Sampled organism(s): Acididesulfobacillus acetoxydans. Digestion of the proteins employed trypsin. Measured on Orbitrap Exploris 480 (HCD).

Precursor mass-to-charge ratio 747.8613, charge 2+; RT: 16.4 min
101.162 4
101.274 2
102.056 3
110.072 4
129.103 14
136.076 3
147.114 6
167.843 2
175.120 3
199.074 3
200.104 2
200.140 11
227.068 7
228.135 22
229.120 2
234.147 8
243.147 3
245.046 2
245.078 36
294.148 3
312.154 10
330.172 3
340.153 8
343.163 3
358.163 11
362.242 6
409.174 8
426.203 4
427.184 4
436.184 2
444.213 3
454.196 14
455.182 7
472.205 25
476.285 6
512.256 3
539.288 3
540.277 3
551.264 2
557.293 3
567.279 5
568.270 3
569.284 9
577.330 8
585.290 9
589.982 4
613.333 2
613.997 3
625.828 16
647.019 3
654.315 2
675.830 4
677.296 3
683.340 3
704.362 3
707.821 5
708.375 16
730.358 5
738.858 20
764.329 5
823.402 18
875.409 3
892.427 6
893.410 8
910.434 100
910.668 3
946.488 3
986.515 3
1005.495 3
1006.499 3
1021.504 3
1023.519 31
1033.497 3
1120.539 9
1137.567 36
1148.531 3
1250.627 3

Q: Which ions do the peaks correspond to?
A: y1 at 147.11, y2 at 234.15, y3 at 362.24, y4 at 476.29, y5 at 577.33, y6 at 708.38, y7 at 823.40, y8 at 910.43, y9 at 1023.52, y10 at 1137.57, y10²⁺ at 569.28, y11²⁺ at 625.83, y12²⁺ at 683.34, b2 at 245.08, b3 at 358.16, b4 at 472.21, b5 at 585.29, y1-H2O at 129.10, y8-H2O at 892.43, y8-NH3 at 893.41, y9-NH3 at 1006.50, y10-NH3 at 1120.54, b2-H2O at 227.07, b3-H2O at 340.15, b4-H2O at 454.20, b4-NH3 at 455.18, b5-H2O at 567.28, b5-NH3 at 568.27, b6-H2O at 654.32, a1 at 102.06, a4 at 444.21, a5 at 557.29, precursor-H2O²⁺ at 738.86, internal-IN-CO at 200.14, internal-IN at 228.14, internal-DI at 229.12, internal-NK at 243.15, internal-DIN at 343.16

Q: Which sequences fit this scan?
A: EDINISDMTNKSK
Certainty: almost certain, 99%

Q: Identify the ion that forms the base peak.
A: m/z 910.434 corresponds to y8, i.e. the last 8 residues (SDMTNKSK), charge 1+.

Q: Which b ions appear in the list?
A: b2, b3, b4 and b5.

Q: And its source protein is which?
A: D-3-phosphoglycerate dehydrogenase (DEACI_0272, A0A8S0XAA9), residues 340 to 352.